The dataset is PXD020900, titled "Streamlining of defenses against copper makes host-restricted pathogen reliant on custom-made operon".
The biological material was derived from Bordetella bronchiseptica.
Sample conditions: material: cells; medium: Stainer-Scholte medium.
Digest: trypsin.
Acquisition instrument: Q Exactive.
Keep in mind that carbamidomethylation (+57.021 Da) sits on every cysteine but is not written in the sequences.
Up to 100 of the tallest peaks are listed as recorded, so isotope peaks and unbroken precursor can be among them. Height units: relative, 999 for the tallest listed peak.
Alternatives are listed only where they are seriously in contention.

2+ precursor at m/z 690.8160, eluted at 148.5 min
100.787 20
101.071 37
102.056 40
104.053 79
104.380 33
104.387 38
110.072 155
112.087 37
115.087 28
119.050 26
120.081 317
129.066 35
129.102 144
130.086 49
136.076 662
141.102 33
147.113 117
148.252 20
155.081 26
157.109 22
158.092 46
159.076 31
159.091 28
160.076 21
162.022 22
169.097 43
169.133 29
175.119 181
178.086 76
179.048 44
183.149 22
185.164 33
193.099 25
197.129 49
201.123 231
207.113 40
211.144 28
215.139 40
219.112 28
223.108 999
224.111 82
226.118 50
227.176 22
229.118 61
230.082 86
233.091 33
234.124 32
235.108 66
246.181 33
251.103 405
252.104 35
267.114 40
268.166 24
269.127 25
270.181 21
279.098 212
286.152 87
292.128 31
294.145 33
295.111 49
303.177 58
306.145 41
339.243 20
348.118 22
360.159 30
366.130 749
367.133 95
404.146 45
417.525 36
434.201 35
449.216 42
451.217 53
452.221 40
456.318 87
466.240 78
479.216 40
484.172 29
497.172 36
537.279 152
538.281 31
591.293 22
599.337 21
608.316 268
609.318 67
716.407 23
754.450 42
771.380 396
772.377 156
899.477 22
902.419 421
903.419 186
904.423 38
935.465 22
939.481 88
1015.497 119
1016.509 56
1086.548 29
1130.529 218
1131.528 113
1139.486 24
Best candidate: SYDIMYAAYQR - 99%
PTMs: none | Formula: C62H89N15O19S | Explained intensity: 74% | Bond coverage: 9 of 10 | Source protein: Proline--tRNA ligase (proS, Q7WFN9) | Taxon: Bordetella bronchiseptica | Measured neutral mass: 1379.617 Da | Order taken from the database: S1-Y2
Peak assignments:
m/z 101.071: immonium Q
m/z 104.053: immonium M
m/z 112.087: immonium R-NH3
m/z 136.076: immonium Y
m/z 157.109: y1-H2O
m/z 158.092: y1-NH3
m/z 175.119: y1
m/z 201.123: int DI-CO
m/z 207.113: int YA-CO
m/z 223.108: a2
m/z 224.111: a2 isotope
m/z 229.118: int DI
m/z 233.091: b2-H2O
m/z 235.108: int YA
m/z 251.103: b2
m/z 252.104: b2 isotope
m/z 267.114: int MY-CO
m/z 279.098: int YD
m/z 286.152: y2-NH3
m/z 292.128: int YQ
m/z 295.111: int MY
m/z 303.177: y2
m/z 306.145: int YAA
m/z 348.118: b3-H2O
m/z 360.159: int DIM
m/z 366.130: b3
m/z 367.133: b3 isotope
m/z 434.201: int AAYQ
m/z 449.216: y3-NH3
m/z 451.217: a4
m/z 466.240: y3
m/z 479.216: b4
m/z 537.279: y4
m/z 538.281: y4 isotope
m/z 591.293: y5-NH3
m/z 608.316: y5
m/z 609.318: y5 isotope
m/z 771.380: y6
m/z 772.377: y6 isotope
m/z 902.419: y7
m/z 903.419: y7 isotope
m/z 904.423: y7 2nd isotope
m/z 1015.497: y8
m/z 1016.509: y8 isotope
m/z 1130.529: y9
m/z 1131.528: y9 isotope